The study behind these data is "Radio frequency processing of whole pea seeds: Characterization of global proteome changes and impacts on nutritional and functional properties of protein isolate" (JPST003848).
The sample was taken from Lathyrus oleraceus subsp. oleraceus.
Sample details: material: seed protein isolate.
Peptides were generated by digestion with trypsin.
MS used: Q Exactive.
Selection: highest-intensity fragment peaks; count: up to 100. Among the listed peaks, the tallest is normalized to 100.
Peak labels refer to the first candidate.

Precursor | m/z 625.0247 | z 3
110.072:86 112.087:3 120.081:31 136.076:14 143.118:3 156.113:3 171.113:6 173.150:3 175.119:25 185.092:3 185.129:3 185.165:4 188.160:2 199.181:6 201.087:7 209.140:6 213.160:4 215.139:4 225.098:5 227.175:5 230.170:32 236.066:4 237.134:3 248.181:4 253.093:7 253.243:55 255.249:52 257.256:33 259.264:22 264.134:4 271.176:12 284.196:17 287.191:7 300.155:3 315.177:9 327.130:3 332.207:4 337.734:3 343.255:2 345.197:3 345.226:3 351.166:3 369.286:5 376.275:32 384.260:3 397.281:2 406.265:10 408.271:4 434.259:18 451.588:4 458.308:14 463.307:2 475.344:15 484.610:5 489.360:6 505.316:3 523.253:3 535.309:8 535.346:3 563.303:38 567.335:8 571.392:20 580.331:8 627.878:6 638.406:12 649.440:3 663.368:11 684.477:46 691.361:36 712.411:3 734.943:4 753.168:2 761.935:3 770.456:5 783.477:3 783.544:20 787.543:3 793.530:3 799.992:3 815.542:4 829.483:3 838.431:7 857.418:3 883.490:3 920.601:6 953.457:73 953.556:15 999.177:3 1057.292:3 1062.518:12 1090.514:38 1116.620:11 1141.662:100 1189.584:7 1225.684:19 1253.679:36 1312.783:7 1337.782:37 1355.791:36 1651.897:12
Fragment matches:
| m/z | ion |
|---|---|
| 110.07 | imm H |
| 112.09 | imm R-NH3 |
| 120.08 | imm F |
| 175.12 | y1 |
| 230.17 | intact tag |
| 271.18 | y2-NH3 |
| 284.20 | int. LLG |
| 287.19 | b1 |
| 384.26 | y3-NH3 |
| 397.28 | int. LLGL |
| 406.27 | a2 |
| 434.26 | b2 |
| 458.31 | y4 |
| 535.31 | a3 |
| 563.30 | b3 |
| 571.39 | y5 |
| 663.37 | a4 |
| 684.48 | y6 |
| 691.36 | b4 |
| 783.54 | y7 |
| 838.43 | b5 |
| 920.60 | y8 |
| 953.46 | b6 |
| 1062.52 | a7 |
| 1090.51 | b7 |
| 1189.58 | b8 |
Assignment: (+229.16)-GFEQFDHVLLGLLR
Estimated confidence: confident, 99%
Competing matches: none
PTMs: a TMT 6/10/11-plex tag on the N-terminus | Elemental formula: C85[13C]4H138N21[15N]O22 | Monoisotopic mass: 1872.0461 Da | Mass error: +3.3 ppm | Explained intensity: 44% | Bond coverage: 11 of 13 | Organism: Pisum sativum